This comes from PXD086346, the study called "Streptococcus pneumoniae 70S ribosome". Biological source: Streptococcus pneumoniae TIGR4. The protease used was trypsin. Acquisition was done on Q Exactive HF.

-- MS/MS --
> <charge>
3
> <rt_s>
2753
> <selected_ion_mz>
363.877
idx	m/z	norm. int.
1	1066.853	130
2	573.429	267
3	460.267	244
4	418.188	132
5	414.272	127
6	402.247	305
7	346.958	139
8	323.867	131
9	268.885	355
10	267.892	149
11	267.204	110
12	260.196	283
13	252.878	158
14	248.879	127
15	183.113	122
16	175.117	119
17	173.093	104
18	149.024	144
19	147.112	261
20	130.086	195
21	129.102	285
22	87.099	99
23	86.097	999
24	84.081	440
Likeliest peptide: KSSDVIAELK
Assignment confidence: 0.90
PTMs: none; Elemental formula: C47H84N12O17; Monoisotopic mass: 1088.6077 Da; Intensity explained: 54%; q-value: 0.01; Protein's organism: Streptococcus pneumoniae; Neutral mass: 1088.609 Da; Stretches of unproven order: K1-D4, V5-I6, A7-E8
What each peak is: 84.08 immonium K-NH3, 86.10 immonium L/I, 87.10 immonium L/I M+1, 129.10 y1-H2O+, 130.09 y1-NH3+, 147.11 y1+, 260.20 y2+, 418.19 b4+, 460.27 y4+